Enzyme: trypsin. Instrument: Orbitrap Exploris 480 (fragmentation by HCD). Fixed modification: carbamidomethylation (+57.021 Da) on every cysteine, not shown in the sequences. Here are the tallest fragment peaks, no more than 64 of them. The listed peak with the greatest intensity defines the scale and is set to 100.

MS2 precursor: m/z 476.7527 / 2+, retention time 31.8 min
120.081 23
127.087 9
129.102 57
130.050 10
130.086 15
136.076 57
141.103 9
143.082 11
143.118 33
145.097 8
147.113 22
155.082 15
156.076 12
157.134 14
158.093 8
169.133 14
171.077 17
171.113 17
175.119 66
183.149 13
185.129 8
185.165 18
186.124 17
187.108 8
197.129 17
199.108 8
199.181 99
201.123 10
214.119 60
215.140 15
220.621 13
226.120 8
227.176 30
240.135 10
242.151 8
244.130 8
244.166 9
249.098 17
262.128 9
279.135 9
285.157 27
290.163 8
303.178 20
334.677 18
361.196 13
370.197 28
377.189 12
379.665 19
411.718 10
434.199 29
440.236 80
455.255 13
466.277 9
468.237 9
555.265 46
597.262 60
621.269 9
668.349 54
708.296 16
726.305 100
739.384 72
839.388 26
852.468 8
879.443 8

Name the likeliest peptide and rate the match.
- (+43.01)-GLALDHGAR (probable, 85%)
- anything else (unlikely, 15%)

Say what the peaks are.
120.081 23 n/a
127.087 9 n/a
129.102 57 n/a
130.050 10 n/a
130.086 15 n/a
136.076 57 n/a
141.103 9 n/a
143.082 11 n/a
143.118 33 n/a
145.097 8 n/a
147.113 22 n/a
155.082 15 n/a
156.076 12 n/a
157.134 14 n/a
158.093 8 y1-NH3
169.133 14 n/a
171.077 17 n/a
171.113 17 n/a
175.119 66 y1
183.149 13 n/a
185.129 8 n/a
185.165 18 n/a
186.124 17 a2
187.108 8 n/a
197.129 17 n/a
199.108 8 n/a
199.181 99 n/a
201.123 10 n/a
214.119 60 b2
215.140 15 n/a
220.621 13 y4²⁺
226.120 8 n/a
227.176 30 n/a
240.135 10 n/a
242.151 8 n/a
244.130 8 n/a
244.166 9 n/a
249.098 17 n/a
262.128 9 n/a
279.135 9 n/a
285.157 27 b3
290.163 8 n/a
303.178 20 y3
334.677 18 y6²⁺
361.196 13 y7-H2O²⁺
370.197 28 y7²⁺
377.189 12 n/a
379.665 19 n/a
411.718 10 n/a
434.199 29 n/a
440.236 80 y4
455.255 13 n/a
466.277 9 n/a
468.237 9 precursor-NH3²⁺
555.265 46 y5
597.262 60 n/a
621.269 9 n/a
668.349 54 y6
708.296 16 n/a
726.305 100 n/a
739.384 72 y7
839.388 26 n/a
852.468 8 y8
879.443 8 n/a

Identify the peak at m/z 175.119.
The ion at m/z 175.119 is y1, corresponding to the last residue (R), charge 1+.

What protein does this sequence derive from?
T-complex protein 1 subunit zeta (CCT6, A0ABP0AVZ5, Sporothrix eucalyptigena), residues 209 to 217.

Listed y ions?
y1, y3, y4, y5, y6, y7 and y8.